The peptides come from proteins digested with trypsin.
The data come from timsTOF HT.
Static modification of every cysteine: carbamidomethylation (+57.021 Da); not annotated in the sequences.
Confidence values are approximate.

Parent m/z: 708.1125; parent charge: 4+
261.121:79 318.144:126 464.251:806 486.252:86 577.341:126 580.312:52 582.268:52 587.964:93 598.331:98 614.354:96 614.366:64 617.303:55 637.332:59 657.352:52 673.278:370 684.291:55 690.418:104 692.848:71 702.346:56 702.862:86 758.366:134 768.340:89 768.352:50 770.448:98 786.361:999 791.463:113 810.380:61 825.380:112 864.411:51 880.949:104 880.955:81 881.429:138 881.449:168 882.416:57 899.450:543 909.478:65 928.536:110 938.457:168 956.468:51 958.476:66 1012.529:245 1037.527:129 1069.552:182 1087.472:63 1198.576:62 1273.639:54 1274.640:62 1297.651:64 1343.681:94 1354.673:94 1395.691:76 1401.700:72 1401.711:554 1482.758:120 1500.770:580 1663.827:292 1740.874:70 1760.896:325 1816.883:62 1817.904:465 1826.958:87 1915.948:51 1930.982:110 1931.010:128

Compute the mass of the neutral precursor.
Take the m/z, subtract 1.00728, multiply what remains by 4, and you get 2828.421 Da.

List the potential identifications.
NGEKDELILGPYVGAETDHTIIPYGK
Certainty: confident

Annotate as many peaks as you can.
464.25: y4
577.34: y5
690.42: y6
791.46: y7
928.54: y8
1273.64: y11
637.33: y11++
1401.70: y13
1500.77: y14
1663.83: y15
1760.90: y16
880.95: y16++
1817.90: y17
1930.98: y18
673.28: b6
786.36: b7
899.45: b8
1012.53: b9
1069.55: b10
692.85: y13-NH3++
1482.76: y14-H2O
768.35: b7-H2O
881.43: b8-H2O
882.42: b8-NH3
758.37: a7
261.12: internal PY
318.14: internal GPY
486.25: internal KDEL
881.45: y16++ M+1
1274.64: y11 M+1

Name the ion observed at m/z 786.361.
The ion b7 gives the peak at m/z 786.361; it corresponds to the first 7 residues (NGEKDEL), charge 1+.

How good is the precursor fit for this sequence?
Expected m/z 708.1131; deviation -0.8 ppm.